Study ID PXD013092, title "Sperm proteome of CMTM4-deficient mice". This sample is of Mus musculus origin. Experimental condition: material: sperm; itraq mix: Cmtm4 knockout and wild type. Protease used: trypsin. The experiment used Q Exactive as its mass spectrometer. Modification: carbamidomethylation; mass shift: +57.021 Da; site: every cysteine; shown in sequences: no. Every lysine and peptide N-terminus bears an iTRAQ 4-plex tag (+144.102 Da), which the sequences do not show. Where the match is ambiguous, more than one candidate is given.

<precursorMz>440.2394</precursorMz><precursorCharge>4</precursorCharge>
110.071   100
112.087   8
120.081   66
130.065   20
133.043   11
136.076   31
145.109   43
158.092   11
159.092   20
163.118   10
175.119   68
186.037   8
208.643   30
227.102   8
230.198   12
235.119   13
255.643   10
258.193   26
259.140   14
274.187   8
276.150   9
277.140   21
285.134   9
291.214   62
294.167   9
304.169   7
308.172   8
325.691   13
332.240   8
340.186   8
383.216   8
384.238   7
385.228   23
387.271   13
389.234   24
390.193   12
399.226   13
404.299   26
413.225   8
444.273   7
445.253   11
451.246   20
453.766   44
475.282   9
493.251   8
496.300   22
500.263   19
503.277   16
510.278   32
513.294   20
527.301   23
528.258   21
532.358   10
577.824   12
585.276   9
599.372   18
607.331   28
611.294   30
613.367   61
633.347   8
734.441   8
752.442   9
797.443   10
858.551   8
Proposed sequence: LWCTFHRPELVR
Conf.: secure
Calculated mass: 1756.9317 Da
Precursor mass error: -1.8 ppm
Bond coverage: 9 of 11
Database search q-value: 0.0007
Protein's organism: Mus musculus
Neutral mass: 1756.928 Da
Order not fixed by the main ion series: H6-R7, P8-E9
Annotated peaks: y1+ +R at 175.119, y2+ +V at 274.187, y3+ +L at 387.271, y5+ +PE at 613.367, y7++ +HR at 453.766, y8++ +F at 527.301, y9++ +T at 577.824, b1+ +L at 258.193, b2+ +W at 444.273, y1-NH3+ at 158.092, y6-NH3+ at 752.442, y7-NH3++ at 445.253, a1+ at 230.198, int. PEL at 340.186, imm(H) at 110.071, imm(R-NH3) at 112.087, imm(F) at 120.081, imm(C(cam)) at 133.043, imm(W) at 159.092, cleaved tag at 145.109